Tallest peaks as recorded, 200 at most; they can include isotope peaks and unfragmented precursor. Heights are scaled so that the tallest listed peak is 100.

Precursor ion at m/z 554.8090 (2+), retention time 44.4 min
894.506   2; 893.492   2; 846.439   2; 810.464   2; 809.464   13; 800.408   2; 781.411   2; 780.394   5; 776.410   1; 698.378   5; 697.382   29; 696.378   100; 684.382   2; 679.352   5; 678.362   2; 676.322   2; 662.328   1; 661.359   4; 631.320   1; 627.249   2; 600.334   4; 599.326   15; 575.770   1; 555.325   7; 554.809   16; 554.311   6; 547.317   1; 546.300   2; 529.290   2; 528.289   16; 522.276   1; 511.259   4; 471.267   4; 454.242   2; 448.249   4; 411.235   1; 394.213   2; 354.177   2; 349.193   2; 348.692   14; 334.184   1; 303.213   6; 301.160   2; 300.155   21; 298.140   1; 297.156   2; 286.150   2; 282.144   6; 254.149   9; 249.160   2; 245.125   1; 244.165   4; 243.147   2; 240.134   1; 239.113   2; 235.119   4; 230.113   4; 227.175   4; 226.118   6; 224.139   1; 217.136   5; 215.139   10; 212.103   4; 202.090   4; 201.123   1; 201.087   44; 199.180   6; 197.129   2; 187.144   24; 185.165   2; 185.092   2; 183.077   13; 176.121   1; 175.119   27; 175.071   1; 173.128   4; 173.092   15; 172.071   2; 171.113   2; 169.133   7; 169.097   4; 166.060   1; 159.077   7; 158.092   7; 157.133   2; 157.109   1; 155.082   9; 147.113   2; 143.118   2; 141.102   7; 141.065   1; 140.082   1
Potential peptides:
1) EAVLPAGPAQR, confident, 99%
Calculated monoisotopic mass: 1107.6037 Da | Precursor mass error: -0.2 ppm | Share of listed intensity explained: 68% | Species: Equus caballus | Precursor neutral mass: 1107.603 Da | Order not fixed by the main ion series: E1-A2, P8-Q10
Fragment ions: y7 = 696.378, b2 = 201.087, y7 M+1 = 697.382, y1 = 175.119, b3 = 300.155, parent++ = 554.809, y5 = 528.289, y6 = 599.326, a2 = 173.092, y7++ = 348.692, y8 = 809.464, b2-H2O = 183.077, int GP = 155.082, y1-NH3 = 158.092, int PA-CO = 141.102, b3-H2O = 282.144, int PAG = 226.118, y7-NH3 = 679.352, int PA = 169.097, y5-NH3 = 511.259, b2 M+1 = 202.090, y4 = 471.267, y6 M+1 = 600.334, int AV-CO = 143.118, y8 M+1 = 810.464, int PAQ = 297.156, y7++ M+1 = 349.193, y4-NH3 = 454.242, parent-NH3++ = 546.300, int AV = 171.113, int GPAQ = 354.177, y5 M+1 = 529.290, y2-NH3 = 286.150, b3 M+1 = 301.160, y1-H2O = 157.109, y1 M+1 = 176.121

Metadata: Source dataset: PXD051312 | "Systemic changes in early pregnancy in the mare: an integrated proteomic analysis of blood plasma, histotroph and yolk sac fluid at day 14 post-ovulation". Biological source: Equus caballus. Proteins were proteolysed with trypsin. Fragmentation type: HCD.